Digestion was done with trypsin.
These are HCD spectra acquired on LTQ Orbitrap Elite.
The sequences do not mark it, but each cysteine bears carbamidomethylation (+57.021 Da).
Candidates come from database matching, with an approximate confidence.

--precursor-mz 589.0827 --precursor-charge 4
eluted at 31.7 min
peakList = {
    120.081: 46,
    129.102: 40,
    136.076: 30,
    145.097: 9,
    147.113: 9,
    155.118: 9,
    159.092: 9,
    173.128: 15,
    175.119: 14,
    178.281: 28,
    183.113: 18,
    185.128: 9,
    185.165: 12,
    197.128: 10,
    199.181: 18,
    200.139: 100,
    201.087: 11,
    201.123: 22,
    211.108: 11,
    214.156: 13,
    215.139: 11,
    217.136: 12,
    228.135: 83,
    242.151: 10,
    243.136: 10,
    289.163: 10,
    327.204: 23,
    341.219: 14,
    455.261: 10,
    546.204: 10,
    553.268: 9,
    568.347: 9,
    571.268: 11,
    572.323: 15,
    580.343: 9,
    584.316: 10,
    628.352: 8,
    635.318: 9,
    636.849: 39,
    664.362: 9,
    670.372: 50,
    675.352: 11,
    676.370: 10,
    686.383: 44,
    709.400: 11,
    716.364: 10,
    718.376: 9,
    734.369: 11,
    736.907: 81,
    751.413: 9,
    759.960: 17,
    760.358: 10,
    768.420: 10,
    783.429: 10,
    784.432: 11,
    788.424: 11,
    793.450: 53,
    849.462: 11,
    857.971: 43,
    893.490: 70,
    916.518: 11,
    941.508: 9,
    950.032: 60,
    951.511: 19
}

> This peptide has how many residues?
20 amino acid residues.

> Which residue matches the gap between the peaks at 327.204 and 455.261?
The distance between the peaks is 128.057, which fits the residue mass of glutamine (Q), 128.059.

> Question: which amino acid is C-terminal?
Arginine, i.e. R.

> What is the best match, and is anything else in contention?
NLVQIAELTVENIKLKEENR - firm

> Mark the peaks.
200.139  a2+
228.135  b2+
736.907  y12++
893.490  y15++
950.032  y16++
793.450  y13++
686.383  y11++
857.971  y14++
636.849  y10++
327.204  b3+
201.123  int. TV
183.113  int. TV-H2O
572.323  y9++
173.128  int. TV-CO
175.119  y1+
341.219  int. LVQ
214.156  int. QI-CO
201.087  int. AE
788.424  y6+
709.400  y18+++
849.462  y14-NH3++
215.139  int. LT
916.518  y7+
211.108  b2-NH3+
197.128  int. LT-H2O
768.420  b7+
243.136  int. EL
289.163  y2+
455.261  b4+
676.370  y17+++
242.151  int. QI
568.347  b5+
185.128  int. IA